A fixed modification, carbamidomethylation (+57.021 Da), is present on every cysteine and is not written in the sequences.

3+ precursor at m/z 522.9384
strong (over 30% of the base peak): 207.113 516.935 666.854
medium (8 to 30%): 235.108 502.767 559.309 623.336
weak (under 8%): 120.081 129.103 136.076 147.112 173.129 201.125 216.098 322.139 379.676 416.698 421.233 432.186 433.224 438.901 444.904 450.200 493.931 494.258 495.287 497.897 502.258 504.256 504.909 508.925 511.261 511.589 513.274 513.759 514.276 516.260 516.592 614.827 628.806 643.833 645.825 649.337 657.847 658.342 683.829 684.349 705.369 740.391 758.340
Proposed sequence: SFSQIYSLNSHRK
ID confidence: firm
Modifications: none
Molecular formula: C69H107N21O21
Calculated mass: 1565.7950 Da
Intensity explained: 83%
Observed mass: 1565.793 Da
Order taken from the database: S7-R12
Assigned peaks: 147.112 y1, 421.233 y7++, 502.767 y8++, 559.309 y9++, 623.336 y10++, 666.854 y11++, 444.904 y11+++, 740.391 y12++, 493.931 y12+++, 235.108 b2, 322.139 b3, 450.200 b4, 129.103 y1-H2O, 494.258 y8-NH3++, 614.827 y10-NH3++, 657.847 y11-H2O++, 658.342 y11-NH3++, 432.186 b4-H2O, 207.113 a2, 516.935 precursor-H2O+++, 173.129 int SL-CO, 201.125 int SL, 216.098 int SQ, 120.081 imm. F, 136.076 imm. Y

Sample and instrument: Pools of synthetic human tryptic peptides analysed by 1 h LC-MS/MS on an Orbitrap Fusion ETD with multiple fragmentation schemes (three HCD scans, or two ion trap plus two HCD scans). The sample: run type: standard. Fragmentation method: HCD. The sample consists of synthetic peptides.